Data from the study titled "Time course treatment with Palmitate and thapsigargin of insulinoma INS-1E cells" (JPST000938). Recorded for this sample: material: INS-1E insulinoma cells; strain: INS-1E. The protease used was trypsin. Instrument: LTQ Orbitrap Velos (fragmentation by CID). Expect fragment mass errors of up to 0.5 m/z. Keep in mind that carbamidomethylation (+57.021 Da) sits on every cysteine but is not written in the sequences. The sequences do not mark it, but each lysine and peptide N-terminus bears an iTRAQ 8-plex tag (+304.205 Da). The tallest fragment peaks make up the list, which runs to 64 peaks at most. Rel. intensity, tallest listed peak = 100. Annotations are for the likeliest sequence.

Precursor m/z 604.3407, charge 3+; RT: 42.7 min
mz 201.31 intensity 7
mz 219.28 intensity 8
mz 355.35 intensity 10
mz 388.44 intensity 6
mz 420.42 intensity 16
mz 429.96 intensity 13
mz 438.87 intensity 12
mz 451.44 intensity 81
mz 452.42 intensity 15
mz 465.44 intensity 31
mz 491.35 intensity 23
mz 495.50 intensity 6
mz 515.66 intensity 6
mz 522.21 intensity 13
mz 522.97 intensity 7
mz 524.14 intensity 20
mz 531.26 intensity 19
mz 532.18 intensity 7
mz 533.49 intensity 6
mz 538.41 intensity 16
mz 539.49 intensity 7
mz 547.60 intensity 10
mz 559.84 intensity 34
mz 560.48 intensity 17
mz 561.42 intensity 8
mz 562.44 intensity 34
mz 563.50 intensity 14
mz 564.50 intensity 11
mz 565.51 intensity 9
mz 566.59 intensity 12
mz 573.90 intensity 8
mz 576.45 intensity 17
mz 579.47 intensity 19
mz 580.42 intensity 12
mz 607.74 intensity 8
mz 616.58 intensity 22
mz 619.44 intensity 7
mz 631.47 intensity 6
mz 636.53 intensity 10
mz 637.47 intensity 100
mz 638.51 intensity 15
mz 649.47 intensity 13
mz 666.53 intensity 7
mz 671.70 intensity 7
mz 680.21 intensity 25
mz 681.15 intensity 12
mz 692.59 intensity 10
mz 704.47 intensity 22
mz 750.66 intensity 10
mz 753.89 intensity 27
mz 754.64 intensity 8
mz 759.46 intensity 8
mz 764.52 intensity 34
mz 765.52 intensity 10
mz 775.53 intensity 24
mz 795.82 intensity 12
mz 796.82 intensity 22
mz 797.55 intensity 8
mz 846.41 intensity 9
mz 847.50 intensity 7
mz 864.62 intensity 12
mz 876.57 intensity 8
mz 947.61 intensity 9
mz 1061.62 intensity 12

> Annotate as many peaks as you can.
451.44: y1+ +K
580.42: y2+ +E
637.47: y3+ +G
750.66: y4+ +L
864.62: y5+ +N
420.42: b1+ +D
491.35: b2+ +A
704.47: b4+ +NV
775.53: b5+ +A
876.57: b6+ +T
438.87: b6++
947.61: b7+ +A
1061.62: b8+ +N
531.26: b8++
616.58: b10++ +LG
562.44: y2-H2O+
619.44: y3-H2O+
429.96: b6-H2O++
465.44: b7-H2O++
452.42: y1+ isotope
563.50: y2-H2O+ isotope
638.51: y3+ isotope

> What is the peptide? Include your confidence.
DANVATANLGEK [0.99]

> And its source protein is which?
Secretogranin-1 (Chgb, O35314, Rattus norvegicus), residues 311 to 322.

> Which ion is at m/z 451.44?
Ion y1+ is the peak at m/z 451.44: the last residue (K), charge 1+.

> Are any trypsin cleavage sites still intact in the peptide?
None.

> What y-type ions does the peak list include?
y1, y2, y3, y4 and y5.